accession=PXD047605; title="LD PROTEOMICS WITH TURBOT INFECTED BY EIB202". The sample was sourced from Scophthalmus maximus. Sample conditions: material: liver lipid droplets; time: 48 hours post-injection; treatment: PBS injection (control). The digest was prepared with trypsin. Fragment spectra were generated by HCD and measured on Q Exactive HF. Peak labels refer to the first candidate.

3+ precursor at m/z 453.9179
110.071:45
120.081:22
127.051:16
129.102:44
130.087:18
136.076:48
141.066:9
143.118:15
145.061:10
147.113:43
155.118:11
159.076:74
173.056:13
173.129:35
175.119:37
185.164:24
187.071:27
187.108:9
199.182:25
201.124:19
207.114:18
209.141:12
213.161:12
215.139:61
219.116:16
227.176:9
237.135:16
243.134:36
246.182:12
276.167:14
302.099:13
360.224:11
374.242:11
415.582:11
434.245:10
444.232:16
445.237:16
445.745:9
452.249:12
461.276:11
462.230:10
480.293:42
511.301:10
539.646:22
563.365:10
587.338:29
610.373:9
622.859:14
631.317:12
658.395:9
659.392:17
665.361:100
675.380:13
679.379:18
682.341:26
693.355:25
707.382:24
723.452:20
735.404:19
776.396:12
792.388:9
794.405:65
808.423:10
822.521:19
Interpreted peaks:
  147.113 y1
  374.242 y3
  511.301 y4
  610.373 y5
  723.452 y6
  822.521 y7
  480.293 y8^2+
  587.338 y10^2+
  622.859 y11^2+
  187.071 b2
  302.099 b3
  129.102 y1-H2O
  130.087 y1-NH3
  159.076 a2
  110.071 immonium H
Assignment: DADVHVLVHVQK
Assignment confidence: 98%
Alternative assignments: nothing close
Modified residues: none
Calculated monoisotopic mass: 1358.7306 Da
Precursor error: +0.9 ppm
Matched intensity: 30%
Bonds covered: 10 of 11
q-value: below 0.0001
Neutral mass: 1358.732 Da